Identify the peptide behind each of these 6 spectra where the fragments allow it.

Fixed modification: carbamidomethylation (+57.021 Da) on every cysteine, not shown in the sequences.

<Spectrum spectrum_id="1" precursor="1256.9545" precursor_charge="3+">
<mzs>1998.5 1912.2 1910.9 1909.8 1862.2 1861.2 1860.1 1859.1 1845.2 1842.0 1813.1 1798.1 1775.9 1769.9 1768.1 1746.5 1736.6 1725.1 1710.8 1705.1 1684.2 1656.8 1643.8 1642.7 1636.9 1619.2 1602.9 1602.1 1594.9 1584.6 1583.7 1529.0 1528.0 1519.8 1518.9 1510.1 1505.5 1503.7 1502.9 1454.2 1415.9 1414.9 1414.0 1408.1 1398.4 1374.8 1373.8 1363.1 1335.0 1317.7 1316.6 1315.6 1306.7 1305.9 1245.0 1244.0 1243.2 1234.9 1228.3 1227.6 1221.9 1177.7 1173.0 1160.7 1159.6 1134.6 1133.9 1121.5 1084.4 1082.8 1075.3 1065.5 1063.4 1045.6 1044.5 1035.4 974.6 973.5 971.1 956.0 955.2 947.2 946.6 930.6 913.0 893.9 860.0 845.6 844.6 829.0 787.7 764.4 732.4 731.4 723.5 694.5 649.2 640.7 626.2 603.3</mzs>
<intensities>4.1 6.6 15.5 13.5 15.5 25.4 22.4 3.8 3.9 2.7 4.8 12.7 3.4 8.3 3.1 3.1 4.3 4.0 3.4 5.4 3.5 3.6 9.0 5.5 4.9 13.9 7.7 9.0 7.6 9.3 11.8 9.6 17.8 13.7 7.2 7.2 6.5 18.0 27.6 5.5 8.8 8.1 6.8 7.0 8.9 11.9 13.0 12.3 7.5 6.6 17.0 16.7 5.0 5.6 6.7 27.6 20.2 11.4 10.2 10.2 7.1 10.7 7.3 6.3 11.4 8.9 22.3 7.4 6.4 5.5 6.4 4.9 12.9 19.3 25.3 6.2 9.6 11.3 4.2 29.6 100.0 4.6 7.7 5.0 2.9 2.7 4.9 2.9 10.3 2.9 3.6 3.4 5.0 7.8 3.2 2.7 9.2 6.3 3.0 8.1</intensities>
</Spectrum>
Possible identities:
1. ITTYGESHGGGVGVVIDGCPPLVEISEAEIQAELDR isolated at M+1 - likely
2. ITTYGESHGGGVGVVIDGCPPLVEISEAEIQ[Deamidated]AELDR - unlikely
Either deamidation, or the instrument picked a heavier isotope.
Marked peaks, taking the likeliest candidate: 603.3 y5; 731.4 y6; 844.6 y7; 845.6 y7 iso1; 930.6 b19++; 946.6 b9; 955.2 y17++; 973.5 y8; 1044.5 y9; 1045.6 y9 iso1; 1133.9 b23++; 1159.6 b12; 1160.7 b12 iso1; 1177.7 y21++; 1227.6 y22++; 1315.6 b14; 1316.6 b14 iso1; 1363.1 b27++; 1373.8 y12; 1374.8 y12 iso1; 1398.4 b28++; 1414.9 b15; 1415.9 b15 iso1; 1502.9 y13; 1503.7 y13 iso1; 1528.0 b16; 1529.0 b16 iso1; 1583.7 b31++; 1619.2 b32++; 1842.0 b19-H2O; 1860.1 b19; 1861.2 b19 iso1

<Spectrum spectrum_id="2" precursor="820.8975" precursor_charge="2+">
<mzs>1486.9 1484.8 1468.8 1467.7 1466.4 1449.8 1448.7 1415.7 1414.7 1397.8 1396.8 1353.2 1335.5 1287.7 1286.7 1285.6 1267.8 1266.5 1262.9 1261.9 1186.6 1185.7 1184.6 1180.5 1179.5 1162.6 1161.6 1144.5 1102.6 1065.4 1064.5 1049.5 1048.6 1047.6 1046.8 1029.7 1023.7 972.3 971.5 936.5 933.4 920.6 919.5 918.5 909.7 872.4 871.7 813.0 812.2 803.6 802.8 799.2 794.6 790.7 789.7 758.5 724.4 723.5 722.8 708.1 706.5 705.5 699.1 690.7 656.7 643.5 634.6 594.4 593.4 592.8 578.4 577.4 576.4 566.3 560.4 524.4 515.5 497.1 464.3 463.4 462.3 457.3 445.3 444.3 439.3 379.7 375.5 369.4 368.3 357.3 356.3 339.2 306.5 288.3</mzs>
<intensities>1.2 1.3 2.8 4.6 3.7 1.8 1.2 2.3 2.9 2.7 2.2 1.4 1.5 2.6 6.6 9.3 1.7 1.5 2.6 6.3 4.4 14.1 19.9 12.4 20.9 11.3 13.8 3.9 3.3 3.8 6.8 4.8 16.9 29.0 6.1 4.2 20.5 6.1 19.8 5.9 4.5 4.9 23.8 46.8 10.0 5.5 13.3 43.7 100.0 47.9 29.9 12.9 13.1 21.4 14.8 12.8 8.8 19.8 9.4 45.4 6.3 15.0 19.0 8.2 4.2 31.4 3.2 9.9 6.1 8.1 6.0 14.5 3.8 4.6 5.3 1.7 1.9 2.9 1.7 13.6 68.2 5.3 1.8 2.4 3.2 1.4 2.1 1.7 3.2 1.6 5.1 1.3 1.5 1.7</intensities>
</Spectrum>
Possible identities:
1. PEETHEVNKDSSLR - confident
Monoisotopic mass: 1639.7802 Da; Explained intensity: 62%; Termini: one end was not made by the enzyme
Marked peaks: 288.3 y2; 356.3 b3; 439.3 b4-H2O; 444.3 y4-H2O; 457.3 b4; 462.3 y4; 463.4 y4 iso1; 560.4 y5-NH3; 566.3 a5; 576.4 b5-H2O; 577.4 y5; 578.4 y5 iso1; 592.8 y10++; 594.4 b5; 643.5 y11++; 699.1 y12-H2O++; 705.5 y6; 706.5 y6 iso1; 708.1 y12++; 723.5 b6; 724.4 b6 iso1; 812.2 prec-H2O++; 918.5 y8; 919.5 y8 iso1; 936.5 b8; 1029.7 y9-H2O; 1047.6 y9; 1048.6 y9 iso1; 1064.5 b9; 1065.4 b9 iso1; 1161.6 b10-H2O; 1179.5 b10; 1180.5 b10 iso1; 1184.6 y10; 1185.7 y10 iso1; 1285.6 y11; 1286.7 y11 iso1; 1396.8 y12-H2O; 1397.8 y12-NH3; 1414.7 y12; 1415.7 y12 iso1; 1449.8 b13-NH3

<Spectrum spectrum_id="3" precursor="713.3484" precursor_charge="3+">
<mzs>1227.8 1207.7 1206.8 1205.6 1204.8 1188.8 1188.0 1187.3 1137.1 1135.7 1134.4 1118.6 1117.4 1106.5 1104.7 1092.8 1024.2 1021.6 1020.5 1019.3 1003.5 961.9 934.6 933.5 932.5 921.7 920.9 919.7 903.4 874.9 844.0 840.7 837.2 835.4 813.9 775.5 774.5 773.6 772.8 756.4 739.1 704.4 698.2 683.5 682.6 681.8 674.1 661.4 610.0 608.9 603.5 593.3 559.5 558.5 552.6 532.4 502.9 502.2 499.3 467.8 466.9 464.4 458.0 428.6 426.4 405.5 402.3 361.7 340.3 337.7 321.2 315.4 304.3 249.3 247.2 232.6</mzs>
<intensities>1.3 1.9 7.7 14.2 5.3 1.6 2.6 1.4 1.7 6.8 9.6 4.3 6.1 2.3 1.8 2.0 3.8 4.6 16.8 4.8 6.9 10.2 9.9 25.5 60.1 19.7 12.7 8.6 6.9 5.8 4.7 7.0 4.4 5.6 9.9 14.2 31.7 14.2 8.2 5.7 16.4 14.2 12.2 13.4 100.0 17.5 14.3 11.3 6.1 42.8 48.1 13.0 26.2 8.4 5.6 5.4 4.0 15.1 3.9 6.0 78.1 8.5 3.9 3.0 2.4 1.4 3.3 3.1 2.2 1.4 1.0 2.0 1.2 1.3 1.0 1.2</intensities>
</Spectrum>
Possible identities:
1. IGDFVEIFVNAPLEECER isolated at M+1 - confident
Monoisotopic mass: 2136.0198 Da; Explained intensity: 64%; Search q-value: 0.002
Marked peaks: 361.7 y5++; 464.4 y3; 466.9 y7++; 532.4 b5; 559.5 y9++; 593.3 y4; 603.5 b11++; 608.9 y10++; 661.4 b6; 682.6 y11++; 739.1 y12++; 756.4 b7-H2O; 772.8 b14++; 774.5 b7; 775.5 b7 iso1; 835.4 y6; 844.0 y14-H2O++; 932.5 y7; 933.5 y7 iso1; 1003.5 y8; 1020.5 b9; 1021.6 b9 iso1; 1117.4 y9; 1205.6 b11

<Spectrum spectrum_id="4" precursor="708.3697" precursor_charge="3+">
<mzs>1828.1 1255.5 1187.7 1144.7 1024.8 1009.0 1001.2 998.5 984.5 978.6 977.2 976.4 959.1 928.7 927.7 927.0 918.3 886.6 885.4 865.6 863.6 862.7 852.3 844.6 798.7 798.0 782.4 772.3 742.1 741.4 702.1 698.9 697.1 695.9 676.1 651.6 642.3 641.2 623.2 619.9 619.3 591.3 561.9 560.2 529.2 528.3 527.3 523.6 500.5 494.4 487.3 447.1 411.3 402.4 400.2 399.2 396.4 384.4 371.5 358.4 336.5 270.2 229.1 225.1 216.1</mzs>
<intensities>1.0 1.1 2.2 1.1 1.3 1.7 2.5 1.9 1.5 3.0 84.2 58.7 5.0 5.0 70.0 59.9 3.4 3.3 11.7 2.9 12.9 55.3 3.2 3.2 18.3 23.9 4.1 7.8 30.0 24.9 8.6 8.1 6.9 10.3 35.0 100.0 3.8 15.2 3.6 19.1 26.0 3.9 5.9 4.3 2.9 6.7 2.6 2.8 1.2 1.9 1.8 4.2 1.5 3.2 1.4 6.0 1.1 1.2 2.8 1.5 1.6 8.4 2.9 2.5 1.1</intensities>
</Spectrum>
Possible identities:
1. GIVEELMLDVMYELPSRK isolated at M+1 - confident
Monoisotopic mass: 2121.0850 Da; Explained intensity: 57%; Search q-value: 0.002
Marked peaks: 270.2 b3; 399.2 b4; 400.2 b4 iso1; 487.3 y4; 528.3 b5; 529.2 b5 iso1; 561.9 y9++; 619.3 y10++; 641.2 b6; 642.3 b6 iso1; 651.6 y16+++; 676.1 y11++; 702.1 prec-H2O+++; 741.4 y12++; 772.3 b7; 798.0 y13++; 862.7 y14++; 885.4 b8; 886.6 b8 iso1; 927.0 y15++; 976.4 y16++

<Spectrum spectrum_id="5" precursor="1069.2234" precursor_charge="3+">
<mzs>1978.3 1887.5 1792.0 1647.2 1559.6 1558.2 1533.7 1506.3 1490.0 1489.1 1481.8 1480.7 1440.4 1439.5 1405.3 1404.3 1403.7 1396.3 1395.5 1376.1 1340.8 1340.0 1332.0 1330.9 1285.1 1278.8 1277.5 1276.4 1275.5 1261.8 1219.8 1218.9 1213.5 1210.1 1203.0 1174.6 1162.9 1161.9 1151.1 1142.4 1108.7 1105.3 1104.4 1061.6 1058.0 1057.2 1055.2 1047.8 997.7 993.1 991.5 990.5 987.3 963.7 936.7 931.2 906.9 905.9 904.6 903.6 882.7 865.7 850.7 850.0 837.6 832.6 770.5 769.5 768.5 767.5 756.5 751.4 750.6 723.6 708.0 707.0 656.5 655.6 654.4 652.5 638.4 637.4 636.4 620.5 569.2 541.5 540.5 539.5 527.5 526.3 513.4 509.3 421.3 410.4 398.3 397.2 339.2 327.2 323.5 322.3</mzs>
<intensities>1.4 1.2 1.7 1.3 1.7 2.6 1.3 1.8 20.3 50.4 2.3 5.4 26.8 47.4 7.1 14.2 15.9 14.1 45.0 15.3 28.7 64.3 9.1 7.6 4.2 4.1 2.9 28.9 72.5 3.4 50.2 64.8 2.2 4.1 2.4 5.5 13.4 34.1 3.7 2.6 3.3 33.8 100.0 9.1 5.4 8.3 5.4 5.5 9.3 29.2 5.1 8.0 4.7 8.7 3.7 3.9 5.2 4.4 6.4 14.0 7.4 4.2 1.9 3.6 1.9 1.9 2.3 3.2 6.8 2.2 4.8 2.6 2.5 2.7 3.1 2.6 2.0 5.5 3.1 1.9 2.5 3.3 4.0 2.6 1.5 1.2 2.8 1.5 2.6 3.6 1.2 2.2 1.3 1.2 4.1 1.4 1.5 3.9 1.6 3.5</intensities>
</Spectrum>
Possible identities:
1. VQVAQELNDPALDLWVTHIASPGIQADFR isolated at M+2 - confident
Monoisotopic mass: 3202.6411 Da; Explained intensity: 59%; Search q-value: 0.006
Marked peaks: 322.3 y2; 327.2 b3; 398.3 b4; 509.3 b5-NH3; 526.3 b5; 636.4 y5; 655.6 b6; 707.0 y13++; 750.6 b7-H2O; 751.4 b7-NH3; 756.5 y14++; 768.5 b7; 769.5 b7 iso1; 882.7 b8; 903.6 y8; 904.6 y8 iso1; 963.7 y17++; 990.5 y9; 991.5 y9 iso1; 993.1 y27+++; 997.7 b9; 1061.6 y10; 1104.4 y20++; 1151.1 b21++; 1161.9 y21++; 1174.6 y11; 1218.9 y22++; 1261.8 b12-NH3; 1275.5 y23++; 1278.8 b12; 1285.1 b24++; 1340.0 y24++; 1376.1 b26-NH3++; 1403.7 y25++; 1439.5 y26++; 1489.1 y27++; 1792.0 b16

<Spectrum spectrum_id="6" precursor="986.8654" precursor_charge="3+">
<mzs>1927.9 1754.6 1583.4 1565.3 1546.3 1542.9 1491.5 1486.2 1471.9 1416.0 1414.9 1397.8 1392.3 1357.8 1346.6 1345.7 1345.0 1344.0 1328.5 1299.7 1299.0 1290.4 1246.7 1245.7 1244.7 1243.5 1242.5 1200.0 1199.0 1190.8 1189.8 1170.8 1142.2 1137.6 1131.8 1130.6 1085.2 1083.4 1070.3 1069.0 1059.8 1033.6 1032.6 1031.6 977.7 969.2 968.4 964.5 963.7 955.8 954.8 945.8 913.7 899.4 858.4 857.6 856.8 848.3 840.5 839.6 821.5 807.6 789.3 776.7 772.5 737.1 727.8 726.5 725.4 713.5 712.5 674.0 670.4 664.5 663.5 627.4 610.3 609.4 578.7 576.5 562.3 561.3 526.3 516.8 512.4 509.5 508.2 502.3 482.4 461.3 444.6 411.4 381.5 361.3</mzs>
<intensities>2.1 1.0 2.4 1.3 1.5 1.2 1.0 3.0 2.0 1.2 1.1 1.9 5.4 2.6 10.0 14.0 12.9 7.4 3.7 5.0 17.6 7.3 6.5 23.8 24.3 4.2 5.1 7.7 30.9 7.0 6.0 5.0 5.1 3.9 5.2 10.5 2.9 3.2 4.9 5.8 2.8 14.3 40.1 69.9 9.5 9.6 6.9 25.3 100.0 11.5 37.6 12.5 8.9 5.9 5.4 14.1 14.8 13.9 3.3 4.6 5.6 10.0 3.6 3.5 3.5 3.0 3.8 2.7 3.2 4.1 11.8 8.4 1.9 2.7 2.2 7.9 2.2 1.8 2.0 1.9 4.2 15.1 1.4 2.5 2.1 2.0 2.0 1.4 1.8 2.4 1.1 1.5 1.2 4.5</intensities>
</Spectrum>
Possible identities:
1. GDTATGGTKPAIVSTGAQVNVPLFISIGER isolated at M+2 - probable
Monoisotopic mass: 2955.5665 Da; Explained intensity: 56%; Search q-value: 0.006
Marked peaks: 361.3 y3; 561.3 y5; 562.3 y5 iso1; 789.3 b9; 807.6 b18++; 821.5 y7; 848.3 b19-H2O++ or b19-NH3++; 856.8 b19++; 913.7 b20++; 954.8 b21-H2O++ or b21-NH3++; 963.7 b21++; 1031.6 y9; 1032.6 y9 iso1; 1130.6 y10; 1131.8 y10 iso1; 1142.2 b24++; 1199.0 b25++ or y23++; 1244.7 y11; 1245.7 y11 iso1; 1299.0 b27++; 1357.8 b15; 1542.9 y14

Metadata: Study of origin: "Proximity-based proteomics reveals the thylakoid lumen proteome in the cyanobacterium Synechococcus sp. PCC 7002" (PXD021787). Species listed for the study: Synechococcus sp. and Picosynechococcus sp. PCC 7002. The enzyme used for digestion was trypsin. Instrument of acquisition: Q Exactive HF-X. Fragment tolerance: 0.5 m/z.